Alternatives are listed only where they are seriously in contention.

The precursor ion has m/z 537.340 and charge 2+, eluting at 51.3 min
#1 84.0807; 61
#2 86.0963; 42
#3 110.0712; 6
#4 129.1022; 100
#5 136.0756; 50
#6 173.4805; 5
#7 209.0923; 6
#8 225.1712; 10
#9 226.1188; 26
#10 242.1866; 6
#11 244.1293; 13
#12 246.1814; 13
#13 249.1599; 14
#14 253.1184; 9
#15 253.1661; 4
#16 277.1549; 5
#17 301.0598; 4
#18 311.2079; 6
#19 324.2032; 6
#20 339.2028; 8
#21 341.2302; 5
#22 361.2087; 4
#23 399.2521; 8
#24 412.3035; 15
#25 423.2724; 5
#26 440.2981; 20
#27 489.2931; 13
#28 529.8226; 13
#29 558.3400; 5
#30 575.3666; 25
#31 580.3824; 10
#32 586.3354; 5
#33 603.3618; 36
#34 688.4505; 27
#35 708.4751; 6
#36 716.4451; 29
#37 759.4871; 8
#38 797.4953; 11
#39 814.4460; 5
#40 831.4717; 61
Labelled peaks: 253.1184 = y2 +YA, 242.1866 = b2 +KL, 580.3824 = b6, 708.4751 = b7 +K, 84.0807 = immonium K-NH3, 86.0963 = immonium L/I, 136.0756 = immonium Y
Candidates:
1) KLGPALKIYA (fairly high, 90%)
Modifications: none
Formula: C52H88N12O12
Calculated monoisotopic mass: 1072.6645 Da
Share of listed intensity explained: 26%
Backbone bonds with an ion: 4 of 9
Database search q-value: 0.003
Measured neutral mass: 1072.665 Da
Order taken from the database: K1-L2, G3-L6, Y9-A10

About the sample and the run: The sample was taken from Homo sapiens. Experimental condition: run type: fraction series; strain: SK-N-MC expressing HLA-A*02:01; material: cells; health: Ewing sarcoma; treatment: interferon gamma; dose: 100 IU/mL; time: 24 h; extract: HLA class I peptides (bb7.2 immunoprecipitation); fraction: 10. Take into account that no protease digestion was applied to these peptides. Acquired on Orbitrap Fusion with HCD.